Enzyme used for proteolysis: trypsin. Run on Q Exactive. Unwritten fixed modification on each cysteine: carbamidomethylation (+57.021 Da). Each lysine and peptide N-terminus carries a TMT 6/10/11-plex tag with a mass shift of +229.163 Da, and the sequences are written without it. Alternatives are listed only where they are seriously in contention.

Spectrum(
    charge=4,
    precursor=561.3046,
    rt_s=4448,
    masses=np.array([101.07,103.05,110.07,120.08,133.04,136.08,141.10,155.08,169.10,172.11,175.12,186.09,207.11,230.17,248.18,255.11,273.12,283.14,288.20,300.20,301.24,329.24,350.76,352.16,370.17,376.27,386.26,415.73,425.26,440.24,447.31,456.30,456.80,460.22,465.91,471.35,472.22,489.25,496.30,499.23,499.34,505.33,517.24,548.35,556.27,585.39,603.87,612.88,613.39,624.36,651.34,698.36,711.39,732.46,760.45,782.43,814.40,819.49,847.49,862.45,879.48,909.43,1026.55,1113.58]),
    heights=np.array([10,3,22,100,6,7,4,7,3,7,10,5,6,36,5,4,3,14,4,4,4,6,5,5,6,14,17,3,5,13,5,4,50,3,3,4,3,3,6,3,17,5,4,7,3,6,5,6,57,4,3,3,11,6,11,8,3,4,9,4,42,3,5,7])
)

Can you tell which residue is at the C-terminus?
Arginine (R)

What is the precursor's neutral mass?
From (m/z − 1.00728) × 4 we get 2241.189 Da.

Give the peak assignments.
175.12 [y1 +R] | 288.20 [y2 +L] | 425.26 [y3 +H] | 496.30 [y4 +A] | 624.36 [y5 +Q] | 711.39 [y6 +S] | 782.43 [y7 +A] | 879.48 [y8 +P] | 440.24 [y8++] | 1026.55 [y9 +F] | 1113.58 [y10 +S] | 698.36 [y13++ +PGQ] | 465.91 [y13+++] | 329.24 [b1 +V] | 386.26 [b2 +G] | 499.34 [b3 +L] | 613.39 [b4 +N] | 760.45 [b5 +F] | 847.49 [b6 +S] | 862.45 [y8-NH3] | 301.24 [a1] | 471.35 [a3] | 585.39 [a4] | 732.46 [a5] | 819.49 [a6] | 141.10 [int(PA-CO)] | 155.08 [int(PG)] | 169.10 [int(PA)] | 186.09 [int(GQ)] | 255.11 [int(GQS-H2O)] | 273.12 [int(GQS)] | 283.14 [int(PGQ)] | 370.17 [int(SPGQ)] | 460.22 [int(QSFP)] | 517.24 [int(PGQSF)] | 101.07 [imm Q] | 110.07 [imm H] | 120.08 [imm F] | 230.17 [tag ion]

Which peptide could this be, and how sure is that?
  VGLNFSPGQSFPASQAHLR: 99%